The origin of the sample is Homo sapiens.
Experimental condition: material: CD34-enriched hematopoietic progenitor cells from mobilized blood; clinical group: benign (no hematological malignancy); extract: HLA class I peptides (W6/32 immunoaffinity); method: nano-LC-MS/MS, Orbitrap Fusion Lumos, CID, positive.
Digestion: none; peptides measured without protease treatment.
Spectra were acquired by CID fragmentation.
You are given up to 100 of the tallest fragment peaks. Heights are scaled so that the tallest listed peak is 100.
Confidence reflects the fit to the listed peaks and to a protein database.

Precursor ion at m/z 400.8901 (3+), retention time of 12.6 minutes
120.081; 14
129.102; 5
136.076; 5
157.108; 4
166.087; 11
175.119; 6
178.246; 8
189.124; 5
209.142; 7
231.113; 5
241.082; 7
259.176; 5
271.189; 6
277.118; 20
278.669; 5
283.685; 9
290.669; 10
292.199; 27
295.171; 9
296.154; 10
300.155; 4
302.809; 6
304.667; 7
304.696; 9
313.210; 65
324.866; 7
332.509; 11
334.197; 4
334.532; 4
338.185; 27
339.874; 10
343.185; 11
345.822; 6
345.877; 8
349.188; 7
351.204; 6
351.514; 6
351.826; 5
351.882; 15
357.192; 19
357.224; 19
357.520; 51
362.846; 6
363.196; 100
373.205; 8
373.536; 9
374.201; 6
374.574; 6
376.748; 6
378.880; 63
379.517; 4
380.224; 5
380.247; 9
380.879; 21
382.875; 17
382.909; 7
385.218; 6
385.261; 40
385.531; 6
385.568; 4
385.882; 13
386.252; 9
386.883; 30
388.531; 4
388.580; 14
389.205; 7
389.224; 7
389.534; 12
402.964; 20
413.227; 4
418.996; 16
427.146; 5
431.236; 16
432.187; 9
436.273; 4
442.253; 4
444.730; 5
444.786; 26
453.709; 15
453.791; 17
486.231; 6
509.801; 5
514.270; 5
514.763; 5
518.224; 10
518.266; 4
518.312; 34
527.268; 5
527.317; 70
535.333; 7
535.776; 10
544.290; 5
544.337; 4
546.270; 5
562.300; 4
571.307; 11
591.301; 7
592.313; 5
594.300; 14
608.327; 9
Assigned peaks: b2++ (157.108), y2 (189.124), y3-H2O (300.155), b4-NH3++ (304.696), b2 (313.210), b6++ (442.253), y7++ (444.730), y8-NH3++ (514.270)
Peptide call: RRRREEEGL - uncertain or RRRREEEGI - uncertain
Neutral mass: 1199.648 Da